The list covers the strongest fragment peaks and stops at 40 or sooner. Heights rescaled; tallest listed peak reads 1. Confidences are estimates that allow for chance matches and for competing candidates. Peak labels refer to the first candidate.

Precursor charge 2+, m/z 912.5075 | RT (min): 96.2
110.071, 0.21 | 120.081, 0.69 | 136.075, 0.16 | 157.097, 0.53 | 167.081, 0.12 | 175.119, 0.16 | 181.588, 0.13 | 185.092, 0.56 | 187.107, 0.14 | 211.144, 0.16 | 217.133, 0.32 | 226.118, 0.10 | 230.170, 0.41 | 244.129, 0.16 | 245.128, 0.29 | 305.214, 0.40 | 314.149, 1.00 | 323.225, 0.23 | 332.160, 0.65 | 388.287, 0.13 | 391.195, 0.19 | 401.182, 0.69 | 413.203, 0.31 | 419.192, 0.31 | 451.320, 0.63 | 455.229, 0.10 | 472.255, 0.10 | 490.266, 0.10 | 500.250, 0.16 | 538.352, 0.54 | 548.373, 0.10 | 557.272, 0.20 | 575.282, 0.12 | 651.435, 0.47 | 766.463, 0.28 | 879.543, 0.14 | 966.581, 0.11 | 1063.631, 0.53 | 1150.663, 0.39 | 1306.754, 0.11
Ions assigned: 451.320 y_1; 538.352 y_2; 651.435 y_3; 766.463 y_4; 879.543 y_5; 966.581 y_6; 1063.631 y_7; 1150.663 y_8; 1306.754 y_10; 185.092 b_2; 332.160 b_3; 419.192 b_4; 575.282 b_6; 167.081 b_2-H2O; 314.149 b_3-H2O; 401.182 b_4-H2O; 500.250 b_5-H2O; 557.272 b_6-H2O; 157.097 a_2; 391.195 a_4; 187.107 SV internal; 217.133 PF-CO internal; 226.118 SVG-H2O internal; 244.129 SVG internal; 245.128 PF internal; 413.203 PSLD internal; 120.081 imm F; 305.214 intact tag
Peptide: SPFSVGVSPSLDLSK(tmtpro), firm
Mods: a TMTpro tag on K15
Molecular formula: C76[13C]7H135N17[15N]2O26
Precursor error: +0.2 ppm
Matched intensity: 84%
Protein's organism: Mus musculus
Observed mass: 1823.000 Da
Order not shown by the fragments: S1-P2

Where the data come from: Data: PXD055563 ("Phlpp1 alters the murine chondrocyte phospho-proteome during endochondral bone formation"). The sample was obtained from Mus musculus. Sample details: material: chondrocytes; extract: total protein (unenriched); fraction: 05. Protease used: trypsin. The experiment used Orbitrap Fusion Lumos as its mass spectrometer.